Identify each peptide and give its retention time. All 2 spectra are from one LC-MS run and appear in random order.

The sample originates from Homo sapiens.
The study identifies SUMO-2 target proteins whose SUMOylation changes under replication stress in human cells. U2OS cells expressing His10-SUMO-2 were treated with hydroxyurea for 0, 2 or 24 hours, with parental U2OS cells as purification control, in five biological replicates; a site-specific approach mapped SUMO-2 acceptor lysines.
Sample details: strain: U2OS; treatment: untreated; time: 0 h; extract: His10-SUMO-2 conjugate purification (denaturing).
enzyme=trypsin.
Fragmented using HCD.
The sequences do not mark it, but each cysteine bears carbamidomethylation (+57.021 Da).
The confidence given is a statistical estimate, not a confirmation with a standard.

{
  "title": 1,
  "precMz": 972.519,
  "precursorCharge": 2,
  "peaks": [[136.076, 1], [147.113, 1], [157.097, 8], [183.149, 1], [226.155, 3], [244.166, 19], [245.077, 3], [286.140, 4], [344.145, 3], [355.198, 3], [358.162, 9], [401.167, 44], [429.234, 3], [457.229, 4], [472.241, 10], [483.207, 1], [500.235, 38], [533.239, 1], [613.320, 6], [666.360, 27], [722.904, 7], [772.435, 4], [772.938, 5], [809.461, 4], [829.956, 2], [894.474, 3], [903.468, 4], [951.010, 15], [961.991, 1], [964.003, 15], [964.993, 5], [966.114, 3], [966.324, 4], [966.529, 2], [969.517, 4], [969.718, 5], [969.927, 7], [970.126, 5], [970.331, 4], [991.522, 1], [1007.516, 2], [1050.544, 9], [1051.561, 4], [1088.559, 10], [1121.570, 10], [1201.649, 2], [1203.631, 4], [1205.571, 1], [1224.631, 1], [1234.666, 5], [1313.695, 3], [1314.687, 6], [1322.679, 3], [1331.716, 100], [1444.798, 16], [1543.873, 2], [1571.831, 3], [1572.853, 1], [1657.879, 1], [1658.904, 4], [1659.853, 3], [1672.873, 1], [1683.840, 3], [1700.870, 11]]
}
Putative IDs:
- [Carbamyl]-LEDVLPLAFTRLCEPK	99%
Explained peaks: 1331.716 is y11, 401.167 is b3, 500.235 is b4, 666.360 is y11^2, 244.166 is y2, 1444.798 is y12, 964.003 is parent-NH3^2, 1700.870 is b14, 472.241 is a4, 1121.570 is y9, 1050.544 is y8, 157.097 is b1, 722.904 is y12^2, 1314.687 is y11-NH3, 613.320 is b5, 772.938 is y13^2 iso1, 1234.666 is y10, 903.468 is y7, 457.229 is int. EDVL, 1658.904 is y14, 286.140 is b2, 772.435 is y13^2, 1683.840 is b14-NH3, 344.145 is int. EDV, 1571.831 is b13, 226.155 is y2-H2O, 1313.695 is y11-H2O, 245.077 is int. ED, 894.474 is y15^2, 355.198 is y3-H2O, 1543.873 is y13, 829.956 is y14^2, 533.239 is y4, 1672.873 is a14, 147.113 is y1
RT (min): 98.3

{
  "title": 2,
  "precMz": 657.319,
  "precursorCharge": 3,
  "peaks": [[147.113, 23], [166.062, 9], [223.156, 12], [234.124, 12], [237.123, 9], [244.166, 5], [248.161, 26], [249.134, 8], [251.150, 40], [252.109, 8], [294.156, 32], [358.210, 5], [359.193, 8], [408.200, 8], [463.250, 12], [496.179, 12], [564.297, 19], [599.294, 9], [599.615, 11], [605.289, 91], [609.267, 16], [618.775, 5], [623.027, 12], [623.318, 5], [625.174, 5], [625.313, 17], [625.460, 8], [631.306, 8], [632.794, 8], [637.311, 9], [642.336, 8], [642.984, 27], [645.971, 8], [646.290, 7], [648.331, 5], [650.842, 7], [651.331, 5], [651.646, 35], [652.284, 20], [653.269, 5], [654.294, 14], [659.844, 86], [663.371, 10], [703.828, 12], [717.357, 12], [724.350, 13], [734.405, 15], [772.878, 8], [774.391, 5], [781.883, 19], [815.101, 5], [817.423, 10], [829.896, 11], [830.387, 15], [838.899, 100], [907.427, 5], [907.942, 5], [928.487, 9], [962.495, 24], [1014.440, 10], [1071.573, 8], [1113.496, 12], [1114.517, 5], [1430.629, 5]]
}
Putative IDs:
- [Carbamyl]-LHNEDAREPMAVTSQTK	99%
Explained peaks: 838.899 is y15^2, 605.289 is y16^3, 659.844 is y12^2, 651.646 is parent-NH3^3, 294.156 is b2, 248.161 is y2, 962.495 is y9, 147.113 is y1, 781.883 is y14^2, 564.297 is y5, 734.405 is y7, 830.387 is y15-NH3^2, 654.294 is b11^2, 463.250 is y4, 703.828 is b12^2, 717.357 is y13^2, 496.179 is int. HNED, 829.896 is y15-H2O^2, 663.371 is y6, 408.200 is b3, 252.109 is int. HN, 359.193 is y3-NH3, 772.878 is y14-H2O^2, 650.842 is y12-H2O^2, 358.210 is y3-H2O, 618.775 is b10^2, 907.427 is y16^2, 651.331 is y12-NH3^2
RT (min): 36.7